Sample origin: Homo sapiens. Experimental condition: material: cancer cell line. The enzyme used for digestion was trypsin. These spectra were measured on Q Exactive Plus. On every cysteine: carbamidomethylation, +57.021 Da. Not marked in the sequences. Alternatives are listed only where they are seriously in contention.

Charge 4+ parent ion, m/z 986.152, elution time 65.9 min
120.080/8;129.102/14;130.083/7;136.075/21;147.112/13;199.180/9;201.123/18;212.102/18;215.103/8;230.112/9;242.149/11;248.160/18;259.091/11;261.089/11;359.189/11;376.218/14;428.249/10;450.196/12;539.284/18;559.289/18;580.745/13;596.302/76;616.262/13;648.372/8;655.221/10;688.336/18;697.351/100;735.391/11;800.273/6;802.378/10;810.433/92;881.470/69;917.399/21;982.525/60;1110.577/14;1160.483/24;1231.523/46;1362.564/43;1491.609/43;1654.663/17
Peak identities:
* 129.102 = y1-H2O
* 136.075 = Imm-Y
* 147.112 = y1
* 212.102 = internal-QT-H2O
* 215.103 = internal-VD
* 230.112 = internal-QT
* 242.149 = internal-LQ
* 248.160 = y2
* 259.091 = internal-EE
* 261.089 = internal-ME
* 359.189 = y3-NH3
* 376.218 = y3
* 428.249 = b4
* 450.196 = b8-H2O++
* 539.284 = y4
* 559.289 = b5
* 580.745 = b10++
* 596.302 = y5
* 616.262 = b11++
* 688.336 = b6
* 697.351 = y6
* 802.378 = b7
* 810.433 = y7
* 881.470 = y8
* 917.399 = b8
* 982.525 = y9
* 1110.577 = y10
* 1160.483 = b10
* 1231.523 = b11
* 1362.564 = b12
* 1491.609 = b13
* 1654.663 = b14
Possible identities:
* KGELMENDQDAMEYS[Phospho]S[Phospho]EEEEVDLQTALTGYQTK [55%]
* KGELMENDQDAMEY[Phospho]SS[Phospho]EEEEVDLQTALTGYQTK [20%]
* KGELMENDQDAMEY[Phospho]S[Phospho]SEEEEVDLQTALTGYQTK [20%]
Protein match: Probable ATP-dependent RNA helicase DDX46 (DDX46, Q7L014); Residues: 281-313; Neutral mass: 3940.579 Da